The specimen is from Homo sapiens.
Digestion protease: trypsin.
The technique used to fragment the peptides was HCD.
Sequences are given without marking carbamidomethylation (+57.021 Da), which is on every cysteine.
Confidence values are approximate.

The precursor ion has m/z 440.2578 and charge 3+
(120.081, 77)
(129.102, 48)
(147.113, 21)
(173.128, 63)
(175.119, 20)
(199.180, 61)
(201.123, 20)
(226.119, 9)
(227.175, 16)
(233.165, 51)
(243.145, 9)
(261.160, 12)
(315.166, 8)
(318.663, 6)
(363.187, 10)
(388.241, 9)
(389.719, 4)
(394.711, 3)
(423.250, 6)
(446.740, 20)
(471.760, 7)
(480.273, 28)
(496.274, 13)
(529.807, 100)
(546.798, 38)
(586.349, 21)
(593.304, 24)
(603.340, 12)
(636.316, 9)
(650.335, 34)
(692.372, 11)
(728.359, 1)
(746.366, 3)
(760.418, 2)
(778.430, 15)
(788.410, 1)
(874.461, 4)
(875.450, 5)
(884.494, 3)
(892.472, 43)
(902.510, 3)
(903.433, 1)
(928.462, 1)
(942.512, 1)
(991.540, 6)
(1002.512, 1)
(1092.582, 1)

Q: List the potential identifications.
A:
* LLTVNKSSLSEK (very high, 99%)

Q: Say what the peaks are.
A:
147.113	y1
363.187	y3
650.335	y6
778.430	y7
389.719	y7(2+)
892.472	y8
446.740	y8(2+)
991.540	y9
496.274	y9(2+)
1092.582	y10
546.798	y10(2+)
603.340	y11(2+)
227.175	b2
129.102	y1-H2O
760.418	y7-H2O
874.461	y8-H2O
875.450	y8-NH3
199.180	a2
315.166	TVN internal

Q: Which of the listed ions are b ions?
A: b2.

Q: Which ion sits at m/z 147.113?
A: m/z 147.113 is due to y1, that is, the last residue (K), charge 1+.